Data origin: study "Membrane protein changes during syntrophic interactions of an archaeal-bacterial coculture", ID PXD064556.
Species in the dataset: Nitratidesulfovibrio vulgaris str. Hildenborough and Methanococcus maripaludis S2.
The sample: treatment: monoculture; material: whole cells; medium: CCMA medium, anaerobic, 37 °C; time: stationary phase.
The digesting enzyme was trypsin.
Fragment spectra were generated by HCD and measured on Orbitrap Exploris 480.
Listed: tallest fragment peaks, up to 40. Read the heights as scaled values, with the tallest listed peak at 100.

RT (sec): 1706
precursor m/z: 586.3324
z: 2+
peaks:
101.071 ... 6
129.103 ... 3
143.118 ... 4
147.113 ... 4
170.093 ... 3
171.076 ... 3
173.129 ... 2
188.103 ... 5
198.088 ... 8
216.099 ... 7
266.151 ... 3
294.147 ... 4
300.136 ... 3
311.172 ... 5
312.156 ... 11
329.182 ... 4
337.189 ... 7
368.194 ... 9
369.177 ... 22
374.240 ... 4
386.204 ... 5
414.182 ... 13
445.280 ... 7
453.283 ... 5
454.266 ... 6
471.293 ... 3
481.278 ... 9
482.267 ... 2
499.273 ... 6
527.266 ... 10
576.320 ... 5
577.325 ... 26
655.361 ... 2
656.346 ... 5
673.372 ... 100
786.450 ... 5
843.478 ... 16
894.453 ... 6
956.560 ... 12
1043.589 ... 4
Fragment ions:
147.113 → y1
374.240 → y3
445.280 → y4
576.320 → y5
673.372 → y6
337.189 → y6(2+)
786.450 → y7
843.478 → y8
956.560 → y9
1043.589 → y10
216.099 → b2
329.182 → b3
386.204 → b4
129.103 → y1-18
656.346 → y6-17
198.088 → b2-18
311.172 → b3-18
312.156 → b3-17
368.194 → b4-18
369.177 → b4-17
481.278 → b5-18
482.267 → b5-17
894.453 → b9-18
101.071 → a1
188.103 → a2
577.325 → parent-18(2+)
300.136 → internal PMA
414.182 → internal PMAN
527.266 → internal PMANI
Sequence: QSLGIPMANIK - 99%
Mods: none | Elemental formula: C51H90N14O15S | Calculated mass: 1170.6431 Da | Precursor error: +6.1 ppm | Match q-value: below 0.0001 | Source protein: DNA-directed RNA polymerase subunit beta (rpoB1, Q6LXI9) | Position in protein: 160-170 | Organism: Methanococcus maripaludis | Measured neutral mass: 1170.650 Da